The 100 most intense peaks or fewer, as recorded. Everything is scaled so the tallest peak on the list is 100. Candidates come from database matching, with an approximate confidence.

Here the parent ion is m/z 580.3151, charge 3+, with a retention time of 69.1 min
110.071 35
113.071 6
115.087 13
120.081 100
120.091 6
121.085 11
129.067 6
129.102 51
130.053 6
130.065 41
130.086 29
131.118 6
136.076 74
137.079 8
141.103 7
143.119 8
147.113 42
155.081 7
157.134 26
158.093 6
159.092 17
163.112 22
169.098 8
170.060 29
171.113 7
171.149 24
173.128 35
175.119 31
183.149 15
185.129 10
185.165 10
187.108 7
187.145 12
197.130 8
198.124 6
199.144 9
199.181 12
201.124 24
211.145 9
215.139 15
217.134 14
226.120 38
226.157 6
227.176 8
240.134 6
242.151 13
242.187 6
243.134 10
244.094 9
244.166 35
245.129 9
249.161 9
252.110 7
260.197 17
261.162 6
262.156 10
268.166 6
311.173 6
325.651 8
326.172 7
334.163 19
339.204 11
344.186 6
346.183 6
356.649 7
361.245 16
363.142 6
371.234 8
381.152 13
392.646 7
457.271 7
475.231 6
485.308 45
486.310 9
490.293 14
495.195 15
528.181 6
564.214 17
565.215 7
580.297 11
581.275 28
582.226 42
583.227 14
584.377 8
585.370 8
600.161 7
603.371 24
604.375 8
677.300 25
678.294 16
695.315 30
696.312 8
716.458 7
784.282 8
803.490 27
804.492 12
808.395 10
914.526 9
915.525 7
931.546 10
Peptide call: NEHNSILQSLLETLK, 99%
Modifications: none | Intensity explained: 33% | Bond coverage: 13 of 14 | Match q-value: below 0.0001 | Protein's organism: Oryctolagus cuniculus | Order not shown by the fragments: N1-E2
Ion assignments:
* 129.102 = y1-H2O
* 147.113 = y1
* 582.226 = b5
* 110.071 = imm. H
* 695.315 = b6
* 130.086 = y1-NH3
* 803.490 = y7
* 677.300 = b6-H2O
* 603.371 = y5
* 564.214 = b5-H2O
* 260.197 = y2
* 361.245 = y3
* 495.195 = b4
* 490.293 = y4
* 583.227 = b5 M+1
* 381.152 = b3
* 804.492 = y7 M+1
* 808.395 = b7
* 931.546 = y8
* 914.526 = y8-NH3
* 244.094 = b2
* 696.312 = b6 M+1
* 604.375 = y5 M+1
* 457.271 = y8-H2O^2
* 915.525 = y8-NH3 M+1
* 716.458 = y6
* 565.215 = b5-H2O M+1
* 363.142 = b3-H2O
* 242.187 = y2-H2O

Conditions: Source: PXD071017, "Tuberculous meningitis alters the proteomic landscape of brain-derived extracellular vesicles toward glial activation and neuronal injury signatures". Sample organism: Oryctolagus cuniculus. Conditions of this sample: material: brain-derived extracellular vesicles. Proteins were proteolysed with trypsin. The instrument used was Orbitrap Exploris 240.